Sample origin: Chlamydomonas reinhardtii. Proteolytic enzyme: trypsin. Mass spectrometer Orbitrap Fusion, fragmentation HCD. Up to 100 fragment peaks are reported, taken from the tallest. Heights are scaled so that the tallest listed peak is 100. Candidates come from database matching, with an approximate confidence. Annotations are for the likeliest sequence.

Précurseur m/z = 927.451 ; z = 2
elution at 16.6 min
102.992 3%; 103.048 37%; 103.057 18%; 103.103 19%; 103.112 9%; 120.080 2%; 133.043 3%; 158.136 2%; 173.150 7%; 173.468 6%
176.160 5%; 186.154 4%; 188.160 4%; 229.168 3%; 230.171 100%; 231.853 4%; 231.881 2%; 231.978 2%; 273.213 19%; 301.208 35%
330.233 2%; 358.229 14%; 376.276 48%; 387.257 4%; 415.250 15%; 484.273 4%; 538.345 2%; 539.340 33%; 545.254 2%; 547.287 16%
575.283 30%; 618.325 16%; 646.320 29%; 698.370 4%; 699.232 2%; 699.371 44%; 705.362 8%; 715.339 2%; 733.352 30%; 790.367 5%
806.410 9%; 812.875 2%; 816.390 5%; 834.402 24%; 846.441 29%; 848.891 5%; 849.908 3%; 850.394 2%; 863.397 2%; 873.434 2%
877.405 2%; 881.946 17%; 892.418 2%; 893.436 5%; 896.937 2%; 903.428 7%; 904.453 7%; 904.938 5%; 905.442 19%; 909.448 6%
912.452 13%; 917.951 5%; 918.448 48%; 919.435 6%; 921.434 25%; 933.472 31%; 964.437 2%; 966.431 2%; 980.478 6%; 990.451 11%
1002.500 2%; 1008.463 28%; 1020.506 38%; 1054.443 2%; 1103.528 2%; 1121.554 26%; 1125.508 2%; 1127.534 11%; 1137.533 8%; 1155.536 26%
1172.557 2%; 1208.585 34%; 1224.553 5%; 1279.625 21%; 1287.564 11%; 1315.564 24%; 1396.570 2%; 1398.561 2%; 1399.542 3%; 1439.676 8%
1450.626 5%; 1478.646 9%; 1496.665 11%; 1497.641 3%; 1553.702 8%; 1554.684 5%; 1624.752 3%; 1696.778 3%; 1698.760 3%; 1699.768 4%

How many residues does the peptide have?
It has 13 residues.

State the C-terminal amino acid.
K = lysine.

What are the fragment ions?
ion	m/z
y1+	376.276
y2+	539.340
y3+	699.371
y4+	846.441
y5+	933.472
y6+	1020.506
y7+	1121.554
y8+	1208.585
y9+	1279.625
y11+	1496.665
y12+	1553.702
b1+	301.208
b2+	358.229
b3+	415.250
b4+	575.283
b5+	646.320
b6+	733.352
b7+	834.402
b8+	921.434
b9+	1008.463
b10+	1155.536
b11+	1315.564
y6-H2O+	1002.500
b6-H2O+	715.339
b7-H2O+	816.390
b8-H2O+	903.428
b9-H2O+	990.451
b10-H2O+	1137.533
a1+	273.213
a2+	330.233
a3+	387.257
a4+	547.287
a5+	618.325
a6+	705.362
a7+	806.410
a8+	893.436
a10+	1127.534
a11+	1287.564
precursor-H2O++	918.448
imm. F	120.080
imm. C(cam)	133.043
whole tag	230.171

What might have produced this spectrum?
1. [TMT6plex]-AGGC[Carbamidomethyl]ASTSSFC[Carbamidomethyl]YK[TMT6plex] (confidence 99%)

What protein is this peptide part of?
Pherophorin domain-containing protein (CHLRE_10g451752v5, A0A2K3DB82), residues 521 to 533.

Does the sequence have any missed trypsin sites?
Zero missed sites.

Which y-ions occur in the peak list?
y1, y2, y3, y4, y5, y6, y7, y8, y9, y11 and y12.

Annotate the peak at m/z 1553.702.
The ion observed at m/z 1553.702 is y12+. It represents the last 12 residues (GGCASTSSFCYK), charge 1+.